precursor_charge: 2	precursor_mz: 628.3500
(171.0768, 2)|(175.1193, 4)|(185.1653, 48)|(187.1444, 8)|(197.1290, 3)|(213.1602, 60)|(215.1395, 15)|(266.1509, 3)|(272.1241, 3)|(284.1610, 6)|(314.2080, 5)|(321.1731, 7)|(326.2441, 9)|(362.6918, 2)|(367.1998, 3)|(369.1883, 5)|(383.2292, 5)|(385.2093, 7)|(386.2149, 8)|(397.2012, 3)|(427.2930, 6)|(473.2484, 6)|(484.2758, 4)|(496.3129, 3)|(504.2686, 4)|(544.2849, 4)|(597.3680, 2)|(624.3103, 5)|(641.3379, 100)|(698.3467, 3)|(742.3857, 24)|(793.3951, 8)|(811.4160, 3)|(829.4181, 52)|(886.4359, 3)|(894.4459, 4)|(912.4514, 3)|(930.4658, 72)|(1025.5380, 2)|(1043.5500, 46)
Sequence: LVITSTPASPNR
ID confidence: good
Modified residues: none
Order not fixed by the main ion series: L1-V2, P10-N11
Fragment matches: 641.34 [y6]; 930.47 [y9]; 213.16 [b2]; 829.42 [y8]; 185.17 [a2]; 1043.55 [y10]; 742.39 [y7]; 215.14 [int IT]; 326.24 [b3]; 386.21 [y3]; 187.14 [int IT-CO]; 321.17 [y6²⁺]; 427.29 [b4]; 473.25 [y4]; 369.19 [y3-NH3]; 624.31 [y6-NH3]; 314.21 [int VIT]; 175.12 [y1]; 544.28 [y5]; 197.13 [int IT-H2O]; 496.31 [b5-H2O]; 912.45 [y9-H2O]; 1025.54 [y10-H2O]; 597.37 [b6-H2O]; 362.69 [y7-H2O²⁺]

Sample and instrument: The sample was taken from Homo sapiens. Fragmented using HCD.